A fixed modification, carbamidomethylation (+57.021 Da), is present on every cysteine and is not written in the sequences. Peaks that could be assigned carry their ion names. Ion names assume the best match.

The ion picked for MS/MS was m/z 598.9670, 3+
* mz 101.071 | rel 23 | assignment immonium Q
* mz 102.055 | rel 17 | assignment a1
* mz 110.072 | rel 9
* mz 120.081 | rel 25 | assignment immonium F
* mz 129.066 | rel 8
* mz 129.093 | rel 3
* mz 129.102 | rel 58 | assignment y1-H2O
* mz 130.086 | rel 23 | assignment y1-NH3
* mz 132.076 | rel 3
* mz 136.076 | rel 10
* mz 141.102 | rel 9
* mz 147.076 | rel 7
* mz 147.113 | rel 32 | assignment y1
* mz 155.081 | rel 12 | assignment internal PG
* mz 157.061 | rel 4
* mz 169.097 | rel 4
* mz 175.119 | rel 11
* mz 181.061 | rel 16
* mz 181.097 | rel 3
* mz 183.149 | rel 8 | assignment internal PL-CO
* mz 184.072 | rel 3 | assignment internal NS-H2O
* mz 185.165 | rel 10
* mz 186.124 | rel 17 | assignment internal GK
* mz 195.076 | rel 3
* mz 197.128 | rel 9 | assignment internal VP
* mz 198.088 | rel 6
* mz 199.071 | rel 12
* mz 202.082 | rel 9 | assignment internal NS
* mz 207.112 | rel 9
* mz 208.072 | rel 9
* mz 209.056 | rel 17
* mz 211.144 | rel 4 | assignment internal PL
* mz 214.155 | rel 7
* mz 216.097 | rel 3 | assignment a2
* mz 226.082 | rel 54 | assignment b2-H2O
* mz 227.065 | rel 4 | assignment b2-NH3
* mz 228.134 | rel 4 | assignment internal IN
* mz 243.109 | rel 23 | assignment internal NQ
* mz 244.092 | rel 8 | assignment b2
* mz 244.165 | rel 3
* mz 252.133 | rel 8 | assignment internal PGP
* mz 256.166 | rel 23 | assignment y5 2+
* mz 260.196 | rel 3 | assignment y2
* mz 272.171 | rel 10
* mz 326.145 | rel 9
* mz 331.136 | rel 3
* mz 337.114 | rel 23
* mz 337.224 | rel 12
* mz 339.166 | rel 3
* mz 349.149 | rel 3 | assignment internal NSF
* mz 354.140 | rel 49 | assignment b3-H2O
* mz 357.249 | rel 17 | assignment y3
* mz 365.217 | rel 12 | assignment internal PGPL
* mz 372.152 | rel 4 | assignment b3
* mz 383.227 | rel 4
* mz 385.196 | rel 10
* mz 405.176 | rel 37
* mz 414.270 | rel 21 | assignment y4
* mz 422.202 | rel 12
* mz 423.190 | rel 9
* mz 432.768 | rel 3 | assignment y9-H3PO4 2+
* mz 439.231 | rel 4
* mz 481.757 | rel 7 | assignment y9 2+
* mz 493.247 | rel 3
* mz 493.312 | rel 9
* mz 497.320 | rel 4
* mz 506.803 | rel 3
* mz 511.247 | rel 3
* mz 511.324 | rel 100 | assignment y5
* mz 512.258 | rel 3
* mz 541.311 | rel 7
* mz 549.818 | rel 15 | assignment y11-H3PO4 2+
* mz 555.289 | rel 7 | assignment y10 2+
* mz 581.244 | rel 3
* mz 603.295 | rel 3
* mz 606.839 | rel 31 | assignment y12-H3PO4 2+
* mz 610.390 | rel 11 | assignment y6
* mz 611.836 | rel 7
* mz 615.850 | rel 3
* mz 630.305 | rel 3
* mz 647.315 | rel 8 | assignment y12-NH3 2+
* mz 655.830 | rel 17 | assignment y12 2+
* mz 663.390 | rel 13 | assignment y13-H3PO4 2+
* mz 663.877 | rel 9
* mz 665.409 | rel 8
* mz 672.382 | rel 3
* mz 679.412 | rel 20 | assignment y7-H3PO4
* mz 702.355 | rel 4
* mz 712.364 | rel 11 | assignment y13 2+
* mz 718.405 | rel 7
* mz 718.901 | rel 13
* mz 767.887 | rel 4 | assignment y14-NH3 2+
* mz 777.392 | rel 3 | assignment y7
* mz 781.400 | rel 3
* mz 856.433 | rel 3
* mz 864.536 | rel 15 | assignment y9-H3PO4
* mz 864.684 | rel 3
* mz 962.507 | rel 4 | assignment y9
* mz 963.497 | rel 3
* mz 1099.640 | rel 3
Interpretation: ENQINSFGKS[Phospho]VPGPLK (high, 99%)
Modifications: phosphorylation on S10
Elemental formula: C76H124N21O27P
Theoretical neutral mass: 1793.8713 Da
Precursor mass error: +4.4 ppm
Matched intensity: 65%
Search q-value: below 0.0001
Source protein: Serine/threonine-protein kinase 4 (STK4, Q13043)
Protein positions: 405-420
Taxon: Homo sapiens

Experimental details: organism=Homo sapiens. The sample: health: multiple myeloma; strain: MM.1S; extract: phosphopeptide enrichment (Fe3+-IMAC). Digestion of the proteins employed trypsin. MS/MS on Q Exactive Plus, fragmentation by HCD.